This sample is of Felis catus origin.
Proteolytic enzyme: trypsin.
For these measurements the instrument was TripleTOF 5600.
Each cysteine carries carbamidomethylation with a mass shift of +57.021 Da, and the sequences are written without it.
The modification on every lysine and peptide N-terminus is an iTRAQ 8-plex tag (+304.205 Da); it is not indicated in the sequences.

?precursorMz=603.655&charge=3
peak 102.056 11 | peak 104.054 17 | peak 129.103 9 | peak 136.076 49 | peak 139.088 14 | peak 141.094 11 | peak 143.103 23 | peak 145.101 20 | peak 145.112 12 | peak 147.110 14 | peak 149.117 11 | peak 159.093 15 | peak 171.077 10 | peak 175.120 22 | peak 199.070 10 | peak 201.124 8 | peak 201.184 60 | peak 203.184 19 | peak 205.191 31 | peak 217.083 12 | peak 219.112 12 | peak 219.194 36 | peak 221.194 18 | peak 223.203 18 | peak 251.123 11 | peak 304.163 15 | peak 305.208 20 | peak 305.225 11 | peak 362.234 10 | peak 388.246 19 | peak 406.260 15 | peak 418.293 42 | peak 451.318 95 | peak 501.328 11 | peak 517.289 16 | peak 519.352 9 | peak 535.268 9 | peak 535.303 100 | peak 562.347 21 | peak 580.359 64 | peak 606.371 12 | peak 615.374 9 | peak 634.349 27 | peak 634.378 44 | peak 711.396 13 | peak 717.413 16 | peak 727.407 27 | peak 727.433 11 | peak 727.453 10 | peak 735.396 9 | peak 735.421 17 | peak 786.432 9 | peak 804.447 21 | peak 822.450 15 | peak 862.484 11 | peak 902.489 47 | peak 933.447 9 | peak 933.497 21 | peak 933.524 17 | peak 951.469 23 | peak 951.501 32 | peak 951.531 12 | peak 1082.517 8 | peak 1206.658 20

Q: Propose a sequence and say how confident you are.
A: {"TEVTSEMFEK": "99%"}

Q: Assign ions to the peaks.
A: 451.318 -> y1, 580.359 -> y2, 727.433 -> y3, 406.260 -> b1, 535.303 -> b2, 634.378 -> b3, 735.421 -> b4, 822.450 -> b5, 951.501 -> b6, 1082.517 -> b7, 562.347 -> y2-H2O, 517.289 -> b2-H2O, 717.413 -> b4-H2O, 804.447 -> b5-H2O, 933.497 -> b6-H2O, 606.371 -> a3, 102.056 -> immonium E, 104.054 -> immonium M

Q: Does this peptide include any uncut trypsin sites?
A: None were missed.

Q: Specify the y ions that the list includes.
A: y1, y2 and y3.

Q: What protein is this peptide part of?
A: Integrin beta (ITGB4, A0ABI8ACR6), residues 383 to 392.

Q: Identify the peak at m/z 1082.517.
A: The peak at m/z 1082.517 is b7: the first 7 residues (TEVTSEM), charge 1+.